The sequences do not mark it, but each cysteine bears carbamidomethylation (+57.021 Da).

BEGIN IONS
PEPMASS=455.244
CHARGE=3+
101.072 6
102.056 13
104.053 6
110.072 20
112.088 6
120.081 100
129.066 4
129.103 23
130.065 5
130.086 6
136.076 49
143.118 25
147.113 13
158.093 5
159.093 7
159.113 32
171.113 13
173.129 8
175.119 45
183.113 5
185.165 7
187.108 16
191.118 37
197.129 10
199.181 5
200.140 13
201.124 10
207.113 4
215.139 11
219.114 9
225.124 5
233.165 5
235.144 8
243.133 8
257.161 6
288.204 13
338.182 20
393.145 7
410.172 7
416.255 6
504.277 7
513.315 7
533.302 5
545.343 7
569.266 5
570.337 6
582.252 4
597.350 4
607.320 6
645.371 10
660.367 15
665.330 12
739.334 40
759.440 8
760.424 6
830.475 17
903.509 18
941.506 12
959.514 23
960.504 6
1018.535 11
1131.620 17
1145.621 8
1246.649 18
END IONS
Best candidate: AFSVEAVDEKLR
Match probability: 99%
Chemical formula: C60H98N16O20
Monoisotopic mass: 1362.7143 Da
Explained intensity: 38%
Cleavages seen: 8 of 11
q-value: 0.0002
From protein: ADP-ribosylation factor GTPase activating protein, putative (Tb03.5L5.510, Q580U2)
Protein positions: 173-184
Organism: Trypanosoma brucei
Measured neutral mass: 1362.710 Da
Peak annotations: {"y1": 175.119, "y2": 288.204, "y4": 545.343, "y5": 660.367, "y6": 759.440, "y7": 830.475, "y8": 959.514, "y10": 1145.621, "b2": 219.114, "y1-NH3": 158.093, "y3-NH3^2+": 200.140, "y8-H2O": 941.506, "a2": 191.118, "imm E": 102.056, "imm R-NH3": 112.088, "imm F": 120.081}

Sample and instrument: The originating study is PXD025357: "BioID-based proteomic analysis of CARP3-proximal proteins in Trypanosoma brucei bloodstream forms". This sample is of Trypanosoma brucei origin. Experimental condition: material: cells; time: bloodstream form. Protease used: trypsin. Measured on Q Exactive. The software merged each recognised isotope cluster into one peak at charge 1.